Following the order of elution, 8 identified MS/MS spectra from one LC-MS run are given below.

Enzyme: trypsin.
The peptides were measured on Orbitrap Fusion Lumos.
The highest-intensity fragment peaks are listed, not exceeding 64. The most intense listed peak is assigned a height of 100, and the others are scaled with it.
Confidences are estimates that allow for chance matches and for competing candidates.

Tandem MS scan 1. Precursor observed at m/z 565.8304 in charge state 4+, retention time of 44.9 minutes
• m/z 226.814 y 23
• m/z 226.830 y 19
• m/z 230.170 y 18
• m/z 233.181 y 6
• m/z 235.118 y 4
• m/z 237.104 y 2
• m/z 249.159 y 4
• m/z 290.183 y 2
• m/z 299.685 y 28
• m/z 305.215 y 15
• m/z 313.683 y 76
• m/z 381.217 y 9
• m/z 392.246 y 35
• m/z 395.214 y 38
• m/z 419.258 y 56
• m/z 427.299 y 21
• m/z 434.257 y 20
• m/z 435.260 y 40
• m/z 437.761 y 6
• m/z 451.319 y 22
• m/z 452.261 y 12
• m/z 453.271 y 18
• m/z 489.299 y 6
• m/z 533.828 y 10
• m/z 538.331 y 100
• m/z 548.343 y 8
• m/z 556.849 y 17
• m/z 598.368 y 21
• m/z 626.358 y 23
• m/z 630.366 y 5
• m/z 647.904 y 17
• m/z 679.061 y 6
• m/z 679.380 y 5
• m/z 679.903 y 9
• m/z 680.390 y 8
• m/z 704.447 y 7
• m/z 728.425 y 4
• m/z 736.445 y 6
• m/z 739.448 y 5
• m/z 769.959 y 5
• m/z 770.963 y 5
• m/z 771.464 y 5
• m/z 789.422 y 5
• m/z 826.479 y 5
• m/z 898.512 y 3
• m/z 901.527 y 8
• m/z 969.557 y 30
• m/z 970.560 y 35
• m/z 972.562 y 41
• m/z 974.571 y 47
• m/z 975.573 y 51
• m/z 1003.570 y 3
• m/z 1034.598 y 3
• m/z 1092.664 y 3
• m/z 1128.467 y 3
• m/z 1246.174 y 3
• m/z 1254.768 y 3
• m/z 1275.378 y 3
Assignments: 451.319 -> y1, 556.849 -> y4²⁺, 630.366 -> y5²⁺, 679.903 -> y6²⁺, 736.445 -> y7²⁺, 392.246 -> b1, 489.299 -> b2, 626.358 -> b3, 313.683 -> b3²⁺, 789.422 -> b4, 395.214 -> b4²⁺, 647.904 -> y6-CH4SO²⁺, 704.447 -> y7-CH4SO²⁺, 598.368 -> a3, 305.215 -> intact tag
What it could be:
* (+304.21)-SPHYIVM(+15.99)NDK(+304.21)K(+304.21) - very high

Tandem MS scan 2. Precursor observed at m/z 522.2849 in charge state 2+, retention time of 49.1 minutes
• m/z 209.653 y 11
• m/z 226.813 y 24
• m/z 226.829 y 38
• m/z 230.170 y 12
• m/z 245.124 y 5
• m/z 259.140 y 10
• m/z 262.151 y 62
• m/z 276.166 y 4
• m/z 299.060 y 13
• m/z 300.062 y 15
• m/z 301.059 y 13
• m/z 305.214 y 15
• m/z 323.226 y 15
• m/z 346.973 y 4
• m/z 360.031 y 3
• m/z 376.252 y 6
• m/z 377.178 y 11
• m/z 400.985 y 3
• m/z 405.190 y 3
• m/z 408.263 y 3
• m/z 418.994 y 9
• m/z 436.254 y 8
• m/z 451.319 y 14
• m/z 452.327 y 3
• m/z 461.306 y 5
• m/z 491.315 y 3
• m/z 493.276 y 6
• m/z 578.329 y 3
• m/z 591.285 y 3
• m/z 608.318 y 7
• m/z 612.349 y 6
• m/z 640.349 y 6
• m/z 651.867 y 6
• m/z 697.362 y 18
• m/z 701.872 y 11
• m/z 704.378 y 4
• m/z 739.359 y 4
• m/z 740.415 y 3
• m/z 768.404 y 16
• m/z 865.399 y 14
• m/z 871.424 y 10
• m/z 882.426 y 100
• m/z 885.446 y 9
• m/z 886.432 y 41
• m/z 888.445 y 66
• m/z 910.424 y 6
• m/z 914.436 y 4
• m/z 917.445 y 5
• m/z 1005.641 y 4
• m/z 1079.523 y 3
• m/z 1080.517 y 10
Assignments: 276.166 -> y2, 608.318 -> y6, 436.254 -> b1, 493.276 -> b2, 640.349 -> b3, 697.362 -> b4, 768.404 -> b5, 259.140 -> y2-NH3, 591.285 -> y6-NH3, 408.263 -> a1, 612.349 -> a3, 305.214 -> intact tag
What it could be:
* (+304.21)-MGFGATR - high

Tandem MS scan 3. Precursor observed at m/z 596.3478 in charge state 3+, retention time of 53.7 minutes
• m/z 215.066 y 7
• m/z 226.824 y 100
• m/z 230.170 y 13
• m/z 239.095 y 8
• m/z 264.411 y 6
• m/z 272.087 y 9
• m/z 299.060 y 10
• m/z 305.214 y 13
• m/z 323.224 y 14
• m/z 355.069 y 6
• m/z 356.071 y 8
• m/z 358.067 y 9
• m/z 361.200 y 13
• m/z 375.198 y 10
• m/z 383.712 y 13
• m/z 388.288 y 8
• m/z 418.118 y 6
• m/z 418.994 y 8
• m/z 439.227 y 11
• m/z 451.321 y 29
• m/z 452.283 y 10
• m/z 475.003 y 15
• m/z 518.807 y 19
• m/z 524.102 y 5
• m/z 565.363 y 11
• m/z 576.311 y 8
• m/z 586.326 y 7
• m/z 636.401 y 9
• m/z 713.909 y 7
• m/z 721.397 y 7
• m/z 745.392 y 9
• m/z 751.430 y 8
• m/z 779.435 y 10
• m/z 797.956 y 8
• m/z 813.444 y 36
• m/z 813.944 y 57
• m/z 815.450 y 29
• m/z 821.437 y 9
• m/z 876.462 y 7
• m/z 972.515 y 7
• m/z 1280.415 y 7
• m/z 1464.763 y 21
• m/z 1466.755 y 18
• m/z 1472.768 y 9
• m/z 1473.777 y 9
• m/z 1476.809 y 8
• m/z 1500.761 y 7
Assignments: 518.807 -> y6²⁺, 576.311 -> y7²⁺, 452.283 -> b1, 565.363 -> b2, 636.401 -> b3, 751.430 -> b4, 713.909 -> b7²⁺, 797.956 -> b9-H2O²⁺, 305.214 -> intact tag
What it could be:
* (+304.21)-FIADEK(+304.21)NVSR - high

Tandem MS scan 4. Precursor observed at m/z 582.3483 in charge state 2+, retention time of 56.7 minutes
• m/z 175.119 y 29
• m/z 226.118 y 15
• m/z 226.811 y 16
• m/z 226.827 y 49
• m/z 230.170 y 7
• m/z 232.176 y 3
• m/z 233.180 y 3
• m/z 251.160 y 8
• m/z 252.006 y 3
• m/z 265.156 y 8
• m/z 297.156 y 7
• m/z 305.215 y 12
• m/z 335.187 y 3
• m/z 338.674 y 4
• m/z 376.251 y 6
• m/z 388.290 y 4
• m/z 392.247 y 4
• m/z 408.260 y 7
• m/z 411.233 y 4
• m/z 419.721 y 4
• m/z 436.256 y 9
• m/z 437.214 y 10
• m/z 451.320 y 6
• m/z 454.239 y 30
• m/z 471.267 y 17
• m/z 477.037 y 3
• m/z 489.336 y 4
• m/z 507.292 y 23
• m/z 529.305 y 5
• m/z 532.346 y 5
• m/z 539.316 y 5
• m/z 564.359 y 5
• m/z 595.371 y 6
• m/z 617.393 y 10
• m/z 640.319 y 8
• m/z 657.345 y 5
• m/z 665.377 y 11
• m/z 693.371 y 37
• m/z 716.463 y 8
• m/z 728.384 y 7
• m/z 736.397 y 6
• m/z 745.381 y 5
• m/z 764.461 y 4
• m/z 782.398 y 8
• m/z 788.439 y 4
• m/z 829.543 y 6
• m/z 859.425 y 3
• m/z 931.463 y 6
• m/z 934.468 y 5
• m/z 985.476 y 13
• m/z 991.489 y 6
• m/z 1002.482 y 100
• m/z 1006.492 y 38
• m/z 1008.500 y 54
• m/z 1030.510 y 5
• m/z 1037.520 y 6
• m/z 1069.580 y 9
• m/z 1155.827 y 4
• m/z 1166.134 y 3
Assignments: 175.119 -> y1, 788.439 -> y6, 376.251 -> b1, 489.336 -> b2, 617.393 -> b3, 716.463 -> b4, 829.543 -> b5, 305.215 -> intact tag
What it could be:
* (+304.21)-AIQVLC(+57.02)R - high
Probably co-isolated: (+304.21)-MAWPQAR, charge 2, m/z 582.32; its peaks: 471.267 -> y4, 507.292 -> b2, 657.345 -> y5, 693.371 -> b3, 728.384 -> y6

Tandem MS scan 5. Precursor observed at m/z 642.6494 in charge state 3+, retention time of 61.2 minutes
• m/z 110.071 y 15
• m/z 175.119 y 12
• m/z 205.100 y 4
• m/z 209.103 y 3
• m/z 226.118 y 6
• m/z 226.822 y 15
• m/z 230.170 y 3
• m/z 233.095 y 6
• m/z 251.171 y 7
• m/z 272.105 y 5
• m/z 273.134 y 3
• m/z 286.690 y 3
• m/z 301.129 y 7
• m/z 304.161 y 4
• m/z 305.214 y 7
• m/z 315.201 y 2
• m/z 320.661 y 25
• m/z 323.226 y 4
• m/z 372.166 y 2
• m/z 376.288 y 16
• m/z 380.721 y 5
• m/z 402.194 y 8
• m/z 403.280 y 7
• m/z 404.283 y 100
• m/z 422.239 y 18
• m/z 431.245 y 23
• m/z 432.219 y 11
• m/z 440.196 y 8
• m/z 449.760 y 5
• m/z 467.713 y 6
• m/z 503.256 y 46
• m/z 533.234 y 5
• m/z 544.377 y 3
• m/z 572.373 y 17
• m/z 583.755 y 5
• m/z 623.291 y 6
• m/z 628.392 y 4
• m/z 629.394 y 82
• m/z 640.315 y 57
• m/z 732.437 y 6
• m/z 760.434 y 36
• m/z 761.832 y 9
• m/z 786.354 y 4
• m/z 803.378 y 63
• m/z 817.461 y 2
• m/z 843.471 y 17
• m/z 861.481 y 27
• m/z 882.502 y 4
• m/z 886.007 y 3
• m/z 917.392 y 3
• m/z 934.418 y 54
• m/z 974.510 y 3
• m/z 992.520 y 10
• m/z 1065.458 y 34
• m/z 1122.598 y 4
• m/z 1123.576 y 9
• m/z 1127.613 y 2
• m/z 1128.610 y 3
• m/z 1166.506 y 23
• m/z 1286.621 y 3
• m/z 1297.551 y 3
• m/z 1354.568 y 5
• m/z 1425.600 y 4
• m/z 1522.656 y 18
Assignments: 175.119 -> y1, 304.161 -> y2, 432.219 -> y3, 503.256 -> y4, 640.315 -> y5, 320.661 -> y5²⁺, 803.378 -> y6, 402.194 -> y6²⁺, 934.418 -> y7, 467.713 -> y7²⁺, 1065.458 -> y8, 533.234 -> y8²⁺, 1166.506 -> y9, 583.755 -> y9²⁺, 1297.551 -> y10, 1354.568 -> y11, 1425.600 -> y12, 1522.656 -> y13, 761.832 -> y13²⁺, 404.283 -> b1, 572.373 -> b3, 629.394 -> b4, 760.434 -> b5, 861.481 -> b6, 992.520 -> b7, 1286.621 -> b9, 623.291 -> y5-NH3, 786.354 -> y6-NH3, 917.392 -> y7-NH3, 843.471 -> b6-H2O, 974.510 -> b7-H2O, 376.288 -> a1, 544.377 -> a3, 732.437 -> a5, 205.100 -> int(MT-CO), 209.103 -> int(HA), 226.118 -> int(PAG), 233.095 -> int(MT), 273.134 -> int(YH-CO), 301.129 -> int(YH), 372.166 -> int(YHA), 110.071 -> imm(H), 305.214 -> intact tag
What it could be:
* (+304.21)-VPAGMTMMYHAQER - very high

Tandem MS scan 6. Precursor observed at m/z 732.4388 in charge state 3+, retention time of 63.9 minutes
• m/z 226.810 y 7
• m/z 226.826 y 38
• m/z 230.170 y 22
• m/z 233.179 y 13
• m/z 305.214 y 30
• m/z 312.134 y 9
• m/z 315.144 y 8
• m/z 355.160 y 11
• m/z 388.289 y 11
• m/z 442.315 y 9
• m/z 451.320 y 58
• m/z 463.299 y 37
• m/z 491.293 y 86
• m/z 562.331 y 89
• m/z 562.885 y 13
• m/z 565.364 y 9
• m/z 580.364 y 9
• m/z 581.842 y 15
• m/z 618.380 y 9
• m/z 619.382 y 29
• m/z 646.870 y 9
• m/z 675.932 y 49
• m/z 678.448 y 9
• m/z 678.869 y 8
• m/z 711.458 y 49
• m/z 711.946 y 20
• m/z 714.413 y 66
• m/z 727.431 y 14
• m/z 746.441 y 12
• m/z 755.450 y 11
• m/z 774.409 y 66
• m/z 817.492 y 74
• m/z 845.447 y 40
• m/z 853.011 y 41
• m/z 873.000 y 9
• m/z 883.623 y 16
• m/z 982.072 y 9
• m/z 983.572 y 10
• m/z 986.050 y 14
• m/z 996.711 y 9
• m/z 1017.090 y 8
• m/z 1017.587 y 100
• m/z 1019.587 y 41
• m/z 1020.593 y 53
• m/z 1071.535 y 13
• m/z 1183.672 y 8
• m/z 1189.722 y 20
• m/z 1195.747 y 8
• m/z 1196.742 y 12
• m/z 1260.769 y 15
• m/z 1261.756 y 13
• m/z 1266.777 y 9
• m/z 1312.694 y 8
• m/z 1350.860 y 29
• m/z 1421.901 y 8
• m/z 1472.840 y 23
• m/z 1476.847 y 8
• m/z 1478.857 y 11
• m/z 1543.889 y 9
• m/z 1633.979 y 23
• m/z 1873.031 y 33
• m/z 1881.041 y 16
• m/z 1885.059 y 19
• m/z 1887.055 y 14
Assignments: 451.320 -> y1, 883.623 -> y2, 442.315 -> y2²⁺, 996.711 -> y3, 562.885 -> y4²⁺, 1350.860 -> y6, 675.932 -> y6²⁺, 1421.901 -> y7, 711.458 -> y7²⁺, 1633.979 -> y9, 817.492 -> y9²⁺, 853.011 -> y10²⁺, 491.293 -> b1, 562.331 -> b2, 774.409 -> b4, 845.447 -> b5, 1071.535 -> b7, 1312.694 -> b9, 873.000 -> b10²⁺, 463.299 -> a1, 355.160 -> int(PEQ), 305.214 -> intact tag
What it could be:
* (+304.21)-WAPDAPEQLK(+304.21)K(+304.21) - very high

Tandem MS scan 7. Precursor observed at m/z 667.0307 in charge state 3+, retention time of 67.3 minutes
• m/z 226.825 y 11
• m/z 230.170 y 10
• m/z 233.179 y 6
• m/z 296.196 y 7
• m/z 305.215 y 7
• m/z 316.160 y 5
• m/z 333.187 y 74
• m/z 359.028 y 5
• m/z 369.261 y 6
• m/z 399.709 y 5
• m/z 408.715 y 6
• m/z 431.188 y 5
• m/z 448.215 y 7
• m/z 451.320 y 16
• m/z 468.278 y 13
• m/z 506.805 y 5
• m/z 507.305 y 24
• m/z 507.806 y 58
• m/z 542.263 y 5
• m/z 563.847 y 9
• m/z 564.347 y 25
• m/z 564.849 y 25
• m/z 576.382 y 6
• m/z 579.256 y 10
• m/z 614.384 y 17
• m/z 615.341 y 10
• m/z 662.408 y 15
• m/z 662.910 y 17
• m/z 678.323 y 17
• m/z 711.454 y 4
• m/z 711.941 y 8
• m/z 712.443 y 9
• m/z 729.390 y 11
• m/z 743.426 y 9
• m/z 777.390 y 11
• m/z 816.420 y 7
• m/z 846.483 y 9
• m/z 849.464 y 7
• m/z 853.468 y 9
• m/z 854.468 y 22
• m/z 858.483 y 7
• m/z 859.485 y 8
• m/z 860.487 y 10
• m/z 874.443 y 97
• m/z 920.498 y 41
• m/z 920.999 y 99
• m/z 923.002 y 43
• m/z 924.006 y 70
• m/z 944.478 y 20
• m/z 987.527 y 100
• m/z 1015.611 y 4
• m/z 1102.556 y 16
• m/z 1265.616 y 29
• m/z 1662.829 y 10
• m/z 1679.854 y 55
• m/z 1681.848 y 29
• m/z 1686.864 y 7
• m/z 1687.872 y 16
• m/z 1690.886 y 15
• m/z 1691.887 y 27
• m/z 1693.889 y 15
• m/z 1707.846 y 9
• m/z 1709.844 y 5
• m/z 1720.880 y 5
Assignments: 451.320 -> y1, 614.384 -> y2, 743.426 -> y3, 468.278 -> b1, 615.341 -> b2, 729.390 -> b3, 816.420 -> b4, 944.478 -> b5, 853.468 -> y4-H2O, 305.215 -> intact tag
What it could be:
* (+304.21)-YFNSQIAQEYK(+304.21) - high

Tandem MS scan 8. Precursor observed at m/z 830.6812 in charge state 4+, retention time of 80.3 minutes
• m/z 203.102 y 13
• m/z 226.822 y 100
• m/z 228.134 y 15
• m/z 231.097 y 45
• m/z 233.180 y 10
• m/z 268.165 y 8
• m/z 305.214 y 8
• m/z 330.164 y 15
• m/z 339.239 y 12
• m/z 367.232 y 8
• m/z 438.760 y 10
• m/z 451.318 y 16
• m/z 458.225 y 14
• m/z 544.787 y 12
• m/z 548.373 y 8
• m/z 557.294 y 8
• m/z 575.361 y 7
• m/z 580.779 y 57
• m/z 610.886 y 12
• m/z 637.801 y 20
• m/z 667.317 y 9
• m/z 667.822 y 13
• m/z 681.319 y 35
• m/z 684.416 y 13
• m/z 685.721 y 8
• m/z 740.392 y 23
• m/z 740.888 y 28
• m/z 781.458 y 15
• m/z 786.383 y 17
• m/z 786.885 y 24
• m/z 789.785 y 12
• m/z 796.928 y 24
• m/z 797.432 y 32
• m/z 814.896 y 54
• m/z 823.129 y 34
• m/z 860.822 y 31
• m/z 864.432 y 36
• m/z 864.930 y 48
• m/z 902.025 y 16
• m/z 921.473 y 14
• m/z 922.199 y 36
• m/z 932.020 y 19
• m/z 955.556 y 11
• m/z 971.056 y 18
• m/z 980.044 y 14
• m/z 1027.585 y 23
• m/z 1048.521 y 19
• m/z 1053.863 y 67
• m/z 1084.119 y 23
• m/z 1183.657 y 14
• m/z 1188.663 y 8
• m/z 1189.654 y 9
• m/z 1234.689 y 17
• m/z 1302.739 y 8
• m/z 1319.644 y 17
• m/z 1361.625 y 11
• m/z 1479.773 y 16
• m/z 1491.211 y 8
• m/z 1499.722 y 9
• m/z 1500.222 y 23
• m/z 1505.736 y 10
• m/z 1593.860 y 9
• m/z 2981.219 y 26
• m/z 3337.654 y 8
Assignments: 1188.663 -> y7, 1479.773 -> y10, 740.392 -> y10²⁺, 796.928 -> y11²⁺, 980.044 -> y15²⁺, 580.779 -> b6²⁺, 637.801 -> b7²⁺, 1361.625 -> b8, 681.319 -> b8²⁺, 786.383 -> b10²⁺, 814.896 -> b11²⁺, 864.432 -> b12²⁺, 268.165 -> int(PLG), 367.232 -> int(PLGV), 305.214 -> intact tag, 740.888 -> y10²⁺ isotope, 786.885 -> b10²⁺ isotope, 797.432 -> y11²⁺ isotope, 864.930 -> b12²⁺ isotope
What it could be:
* (+304.21)-YRYEEDNSPLGVIGSFTYTEK(+304.21)SR - high